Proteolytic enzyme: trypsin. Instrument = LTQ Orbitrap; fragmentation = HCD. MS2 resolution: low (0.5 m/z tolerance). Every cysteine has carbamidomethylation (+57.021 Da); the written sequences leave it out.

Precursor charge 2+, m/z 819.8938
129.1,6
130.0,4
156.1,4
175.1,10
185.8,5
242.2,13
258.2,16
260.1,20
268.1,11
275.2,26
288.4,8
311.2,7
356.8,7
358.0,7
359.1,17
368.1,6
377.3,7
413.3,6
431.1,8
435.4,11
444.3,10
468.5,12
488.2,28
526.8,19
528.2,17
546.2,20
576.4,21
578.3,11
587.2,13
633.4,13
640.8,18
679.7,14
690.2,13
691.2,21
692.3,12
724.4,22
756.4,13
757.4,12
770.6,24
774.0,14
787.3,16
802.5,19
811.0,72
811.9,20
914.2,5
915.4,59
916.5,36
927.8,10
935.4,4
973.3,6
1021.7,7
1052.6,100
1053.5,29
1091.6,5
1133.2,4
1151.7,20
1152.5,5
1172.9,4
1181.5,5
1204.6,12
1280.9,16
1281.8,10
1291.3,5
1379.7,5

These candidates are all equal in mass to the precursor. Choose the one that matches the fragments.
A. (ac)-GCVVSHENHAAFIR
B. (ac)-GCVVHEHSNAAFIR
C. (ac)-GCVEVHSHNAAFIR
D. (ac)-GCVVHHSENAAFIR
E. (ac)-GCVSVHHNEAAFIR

C, sequence (ac)-GCVEVHSHNAAFIR. Counting the matched b and y ions gives 14 for A, 17 for B, 22 for C, 14 for D and 12 for E.

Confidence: strong
Ion assignments:
m/z 175.1: y1
m/z 242.2: b2-H2O
m/z 260.1: b2
m/z 288.4: y2
m/z 359.1: b3
m/z 435.4: y3
m/z 488.2: b4
m/z 526.8: y9(2+)
m/z 576.4: y10(2+)
m/z 587.2: b5
m/z 640.8: y11(2+)
m/z 724.4: b6
m/z 770.6: y13(2+)
m/z 811.0: prec-H2O(2+)
m/z 915.4: y8
m/z 916.5: y8 M+1
m/z 1052.6: y9
m/z 1053.5: y9 M+1
m/z 1151.7: y10
m/z 1152.5: y10 M+1
m/z 1204.6: b11
m/z 1379.7: y12